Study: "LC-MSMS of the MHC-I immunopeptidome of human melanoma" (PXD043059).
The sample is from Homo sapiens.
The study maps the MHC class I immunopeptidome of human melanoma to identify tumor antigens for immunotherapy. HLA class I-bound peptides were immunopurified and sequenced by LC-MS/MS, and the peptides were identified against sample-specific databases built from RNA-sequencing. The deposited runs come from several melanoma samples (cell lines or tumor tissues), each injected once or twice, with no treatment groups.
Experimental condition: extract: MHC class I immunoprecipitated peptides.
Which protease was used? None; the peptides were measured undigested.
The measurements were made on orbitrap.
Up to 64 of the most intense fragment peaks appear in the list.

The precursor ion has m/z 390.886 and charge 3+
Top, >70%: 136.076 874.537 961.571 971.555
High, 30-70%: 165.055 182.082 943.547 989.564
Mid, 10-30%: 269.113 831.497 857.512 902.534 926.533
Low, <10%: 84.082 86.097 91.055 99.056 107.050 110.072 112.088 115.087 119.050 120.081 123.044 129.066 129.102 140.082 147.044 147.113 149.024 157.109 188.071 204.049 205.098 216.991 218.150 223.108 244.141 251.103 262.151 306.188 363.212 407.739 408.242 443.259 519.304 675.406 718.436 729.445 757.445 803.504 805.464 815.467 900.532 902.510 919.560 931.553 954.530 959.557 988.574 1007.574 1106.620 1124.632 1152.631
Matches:
1. RSFKRVGASY	secure, 99%
Mods: none
Chemical formula: C52H83N17O14
Calculated monoisotopic mass: 1169.6305 Da
Order not shown by the fragments: R1-S2, F3-K4, V6-G7
Peak identities: 84.082 imm(K-NH3) | 112.088 imm(R-NH3) | 120.081 imm(F) | 129.066 int. GA | 136.076 imm(Y) | 182.082 y1 | 244.141 b2 | 251.103 y2-H2O | 269.113 y2 | 363.212 a3 | 407.739 b7-NH3++ | 443.259 b8-NH3++ | 519.304 b4 | 675.406 b5 | 757.445 b6-NH3 | 803.504 a7 | 831.497 b7 | 874.537 a8 | 902.534 b8 | 961.571 a9 | 971.555 b9-H2O | 989.564 b9